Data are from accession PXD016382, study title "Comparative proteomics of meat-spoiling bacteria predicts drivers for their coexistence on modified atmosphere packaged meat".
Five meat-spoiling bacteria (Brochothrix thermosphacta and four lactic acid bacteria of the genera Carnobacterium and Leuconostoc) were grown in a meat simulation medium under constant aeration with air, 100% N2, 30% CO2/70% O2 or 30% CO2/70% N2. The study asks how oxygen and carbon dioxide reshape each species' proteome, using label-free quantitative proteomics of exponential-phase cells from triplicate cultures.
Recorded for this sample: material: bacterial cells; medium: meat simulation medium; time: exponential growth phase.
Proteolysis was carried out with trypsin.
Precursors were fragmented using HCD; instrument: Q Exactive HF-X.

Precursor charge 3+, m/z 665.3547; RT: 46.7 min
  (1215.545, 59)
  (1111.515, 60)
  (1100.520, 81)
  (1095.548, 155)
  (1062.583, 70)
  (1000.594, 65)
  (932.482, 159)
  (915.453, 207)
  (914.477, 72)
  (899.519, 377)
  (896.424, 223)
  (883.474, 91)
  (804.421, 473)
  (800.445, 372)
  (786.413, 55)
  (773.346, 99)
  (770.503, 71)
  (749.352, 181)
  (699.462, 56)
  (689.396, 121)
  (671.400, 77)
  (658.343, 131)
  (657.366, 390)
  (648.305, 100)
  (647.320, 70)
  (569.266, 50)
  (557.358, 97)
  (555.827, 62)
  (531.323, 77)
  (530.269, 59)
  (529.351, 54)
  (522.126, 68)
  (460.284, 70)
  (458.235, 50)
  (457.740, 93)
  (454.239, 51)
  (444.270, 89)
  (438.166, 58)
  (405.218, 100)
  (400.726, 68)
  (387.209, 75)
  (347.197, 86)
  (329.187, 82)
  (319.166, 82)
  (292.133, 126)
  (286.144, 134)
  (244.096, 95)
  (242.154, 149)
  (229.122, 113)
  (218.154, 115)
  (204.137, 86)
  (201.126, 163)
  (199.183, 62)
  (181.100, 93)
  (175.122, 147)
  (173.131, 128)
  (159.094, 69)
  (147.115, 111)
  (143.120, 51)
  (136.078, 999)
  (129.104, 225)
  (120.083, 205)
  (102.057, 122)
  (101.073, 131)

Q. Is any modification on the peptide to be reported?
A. Modified: yes (deamidation on N11).

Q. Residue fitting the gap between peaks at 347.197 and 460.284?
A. gap=113.087; residue=leucine or isoleucine (L/I); residue mass=113.084

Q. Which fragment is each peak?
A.
mz,ion
147.115,y1 +K
218.154,y2 +A
347.197,y3 +E
460.284,y4 +L
531.323,y5 +A
689.396,y7 +GT
804.421,y8 +N[Deamidated]
932.482,y9 +Q
1095.548,y10 +Y
444.270,b4
557.358,b5 +I
671.400,b6 +N
800.445,b7 +E
400.726,b7 2+
899.519,b8 +V
1062.583,b9 +Y
129.104,y1-H2O
201.126,y2-NH3
329.187,y3-H2O
786.413,y8-H2O
914.477,y9-H2O
915.453,y9-NH3
457.740,y9-H2O 2+
458.235,y9-NH3 2+
229.122,int EV
244.096,int NE
292.133,int YQ
101.073,immonium Q
102.057,immonium E
136.078,immonium Y

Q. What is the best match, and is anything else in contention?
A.
#1 KALMINEVYQN[Deamidated]GTALEAK (0.99)

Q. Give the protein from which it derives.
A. Ribonucleoside-diphosphate reductase subunit beta (CNY62_10780, A0A291KHW6, Brochothrix thermosphacta), residues 163 to 180 (not unique: other genes encoding it, 1).

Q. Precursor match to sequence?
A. The mass error is +11.6 ppm, as the calculated m/z is 665.3470.

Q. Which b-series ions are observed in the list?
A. b4, b5, b6, b7, b8 and b9.